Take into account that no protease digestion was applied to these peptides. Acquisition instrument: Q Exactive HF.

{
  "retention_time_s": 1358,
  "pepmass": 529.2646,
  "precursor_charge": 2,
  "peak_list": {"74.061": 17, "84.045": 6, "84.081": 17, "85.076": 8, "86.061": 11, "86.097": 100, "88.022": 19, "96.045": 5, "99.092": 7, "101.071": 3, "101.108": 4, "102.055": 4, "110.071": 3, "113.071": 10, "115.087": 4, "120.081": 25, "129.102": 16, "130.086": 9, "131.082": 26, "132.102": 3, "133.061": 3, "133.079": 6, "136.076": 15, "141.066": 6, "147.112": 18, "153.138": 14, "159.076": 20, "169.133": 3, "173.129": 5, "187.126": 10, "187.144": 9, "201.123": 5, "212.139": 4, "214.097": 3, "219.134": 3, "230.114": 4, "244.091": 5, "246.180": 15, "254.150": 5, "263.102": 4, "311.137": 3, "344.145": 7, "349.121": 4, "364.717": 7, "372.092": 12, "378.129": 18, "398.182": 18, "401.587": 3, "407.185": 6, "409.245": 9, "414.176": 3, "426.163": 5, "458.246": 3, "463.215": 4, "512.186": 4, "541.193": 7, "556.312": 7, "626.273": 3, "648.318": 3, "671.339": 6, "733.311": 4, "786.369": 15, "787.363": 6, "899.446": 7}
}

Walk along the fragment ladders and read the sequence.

The precursor is at m/z 529.2646, its charge is 2+, and its neutral mass is 1056.515 Da.

y ladder as read from the C-terminus, with water plus a proton (19.018) as the base:
y1 147.112: +128.094 = K
y2 246.180: +99.068 = V
y3 409.245: +163.065 = Y
y4 556.312: +147.067 = F
y5 671.339: +115.027 = D
y6 786.369: +115.030 = D
y7 899.446: +113.077 = L/I
Remaining mass between the last y ion and MH+: 158.08 = a gap that could be A + S, or G + T

Putting the steps together: (158.08 Da)LDDFYVK. This is not a full sequence. L stands for leucine or isoleucine, which have the same mass.

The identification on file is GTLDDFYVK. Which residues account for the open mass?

158.08 = GT (calculated 158.069)
Its calculated mass is 1056.513 Da, and the precursor gives 1056.515.

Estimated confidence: firm, 99%
Ions assigned: 86.097 (L/I immonium); 131.082 (a2); 120.081 (F immonium); 159.076 (b2); 378.129 (int. DDF); 147.112 (y1); 74.061 (T immonium); 84.081 (K-NH3 immonium); 129.102 (y1-H2O); 136.076 (Y immonium); 246.180 (y2); 786.369 (y6); 130.086 (y1-NH3); 409.245 (y3); 899.446 (y7); 556.312 (y4); 541.193 (int. DDFY); 344.145 (int. LDD); 141.066 (b2-H2O); 671.339 (y5); 787.363 (y6 M+1); 426.163 (int. DFY); 254.150 (b3-H2O); 101.108 (K immonium); 263.102 (int. DF); 311.137 (int. FY)